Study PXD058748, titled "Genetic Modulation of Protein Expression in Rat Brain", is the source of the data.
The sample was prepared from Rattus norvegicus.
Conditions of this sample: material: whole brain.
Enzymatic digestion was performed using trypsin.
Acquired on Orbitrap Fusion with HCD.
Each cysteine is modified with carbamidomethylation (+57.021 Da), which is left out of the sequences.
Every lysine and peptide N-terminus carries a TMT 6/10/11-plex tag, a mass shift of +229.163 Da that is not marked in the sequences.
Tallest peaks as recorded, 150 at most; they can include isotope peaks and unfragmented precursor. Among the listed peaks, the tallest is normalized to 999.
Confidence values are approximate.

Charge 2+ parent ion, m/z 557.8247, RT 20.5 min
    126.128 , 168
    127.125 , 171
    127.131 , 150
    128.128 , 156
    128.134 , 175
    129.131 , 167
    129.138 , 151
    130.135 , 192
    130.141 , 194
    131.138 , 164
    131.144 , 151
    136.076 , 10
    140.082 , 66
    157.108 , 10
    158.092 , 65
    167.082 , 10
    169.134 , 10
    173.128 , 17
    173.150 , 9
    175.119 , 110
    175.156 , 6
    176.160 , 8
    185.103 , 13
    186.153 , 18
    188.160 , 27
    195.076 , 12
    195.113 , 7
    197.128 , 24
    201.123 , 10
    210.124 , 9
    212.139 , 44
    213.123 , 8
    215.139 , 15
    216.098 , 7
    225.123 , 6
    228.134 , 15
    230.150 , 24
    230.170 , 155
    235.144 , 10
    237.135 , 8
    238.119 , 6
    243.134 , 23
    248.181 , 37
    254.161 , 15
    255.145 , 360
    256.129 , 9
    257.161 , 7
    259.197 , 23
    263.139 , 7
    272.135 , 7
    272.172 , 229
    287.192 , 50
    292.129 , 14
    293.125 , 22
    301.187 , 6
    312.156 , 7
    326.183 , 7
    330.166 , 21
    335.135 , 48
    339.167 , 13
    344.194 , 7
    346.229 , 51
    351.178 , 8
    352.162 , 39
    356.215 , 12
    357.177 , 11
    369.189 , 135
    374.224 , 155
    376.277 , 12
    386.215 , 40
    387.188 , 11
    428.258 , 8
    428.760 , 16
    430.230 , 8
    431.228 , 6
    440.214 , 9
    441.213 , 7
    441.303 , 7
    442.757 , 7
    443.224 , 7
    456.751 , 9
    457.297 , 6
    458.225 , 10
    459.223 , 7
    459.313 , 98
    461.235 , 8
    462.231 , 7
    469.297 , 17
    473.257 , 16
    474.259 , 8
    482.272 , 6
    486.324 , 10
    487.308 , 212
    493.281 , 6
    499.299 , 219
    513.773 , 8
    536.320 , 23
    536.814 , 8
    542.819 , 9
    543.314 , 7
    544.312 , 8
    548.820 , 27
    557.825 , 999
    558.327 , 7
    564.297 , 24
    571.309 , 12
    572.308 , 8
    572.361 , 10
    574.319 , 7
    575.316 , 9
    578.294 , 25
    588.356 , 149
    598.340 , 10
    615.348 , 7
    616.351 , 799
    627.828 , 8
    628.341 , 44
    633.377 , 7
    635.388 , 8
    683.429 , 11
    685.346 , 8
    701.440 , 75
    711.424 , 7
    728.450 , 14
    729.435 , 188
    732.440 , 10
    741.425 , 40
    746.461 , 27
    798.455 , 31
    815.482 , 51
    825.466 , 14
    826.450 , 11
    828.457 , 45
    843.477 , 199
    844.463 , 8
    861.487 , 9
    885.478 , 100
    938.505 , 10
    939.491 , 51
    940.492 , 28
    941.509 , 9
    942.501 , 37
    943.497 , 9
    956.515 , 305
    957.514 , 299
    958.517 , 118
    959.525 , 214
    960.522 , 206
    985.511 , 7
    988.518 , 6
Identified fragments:
175.119  y1
272.172  y2
386.215  y3
499.299  y4
628.341  y5
741.425  y6
828.457  y7
287.192  b1
374.224  b2
487.308  b3
616.351  b4
729.435  b5
843.477  b6
157.108  y1-H2O
158.092  y1-NH3
254.161  y2-H2O
255.145  y2-NH3
369.189  y3-NH3
482.272  y4-NH3
356.215  b2-H2O
469.297  b3-H2O
598.340  b4-H2O
711.424  b5-H2O
825.466  b6-H2O
826.450  b6-NH3
259.197  a1
346.229  a2
459.313  a3
588.356  a4
701.440  a5
815.482  a6
548.820  precursor-H2O(2+)
557.825  precursor(2+)
173.128  int(SI-CO)
201.123  int(SI)
215.139  int(IE-CO)
225.123  int(IE-H2O)
228.134  int(IN)
243.134  int(IE)
312.156  int(SIE-H2O)
330.166  int(SIE)
339.167  int(EIN-H2O)
357.177  int(EIN)
230.170  cleaved tag
126.128  tag reporter
127.125  tag reporter
127.131  tag reporter
128.128  tag reporter
128.134  tag reporter
129.131  tag reporter
129.138  tag reporter
130.135  tag reporter
130.141  tag reporter
131.138  tag reporter
131.144  tag reporter
558.327  precursor(2+) isotope
Candidate: GSIEINPR (confidence 99%)
Mods: only the fixed ones | Theoretical neutral mass: 1113.6345 Da | Share of listed intensity explained: 73% | Bonds covered: 7 of 7 | Species: Rattus norvegicus | Stretches of unproven order: none